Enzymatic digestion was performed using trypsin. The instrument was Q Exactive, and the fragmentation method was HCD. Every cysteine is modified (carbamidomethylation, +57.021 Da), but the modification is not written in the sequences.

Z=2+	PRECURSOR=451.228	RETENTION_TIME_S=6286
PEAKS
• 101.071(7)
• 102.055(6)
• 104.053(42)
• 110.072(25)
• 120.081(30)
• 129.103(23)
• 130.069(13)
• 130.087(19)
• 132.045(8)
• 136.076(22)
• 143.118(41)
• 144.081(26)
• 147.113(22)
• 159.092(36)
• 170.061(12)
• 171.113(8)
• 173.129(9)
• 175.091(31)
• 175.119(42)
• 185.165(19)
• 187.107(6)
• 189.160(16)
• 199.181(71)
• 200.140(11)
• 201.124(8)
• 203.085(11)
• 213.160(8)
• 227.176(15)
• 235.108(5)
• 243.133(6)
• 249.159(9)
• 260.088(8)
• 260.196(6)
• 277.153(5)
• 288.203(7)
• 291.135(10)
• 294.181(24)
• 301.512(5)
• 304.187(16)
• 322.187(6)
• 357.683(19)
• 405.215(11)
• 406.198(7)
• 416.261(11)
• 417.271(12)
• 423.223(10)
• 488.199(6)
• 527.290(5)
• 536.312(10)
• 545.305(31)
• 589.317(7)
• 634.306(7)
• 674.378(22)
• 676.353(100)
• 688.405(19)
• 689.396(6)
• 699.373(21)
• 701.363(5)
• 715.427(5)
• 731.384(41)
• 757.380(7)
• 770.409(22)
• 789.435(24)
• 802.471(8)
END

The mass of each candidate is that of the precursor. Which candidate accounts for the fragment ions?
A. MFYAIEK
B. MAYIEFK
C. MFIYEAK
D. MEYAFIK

Candidate B, MAYIEFK.

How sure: very strong
What each peak is: 102.06 -> imm(E), 104.05 -> imm(M), 120.08 -> imm(F), 129.10 -> y1-H2O, 130.09 -> y1-NH3, 136.08 -> imm(Y), 147.11 -> y1, 175.09 -> a2, 203.09 -> b2, 277.15 -> y2-NH3, 294.18 -> y2, 405.22 -> y3-H2O, 406.20 -> y3-NH3, 423.22 -> y3, 536.31 -> y4, 699.37 -> y5, 770.41 -> y6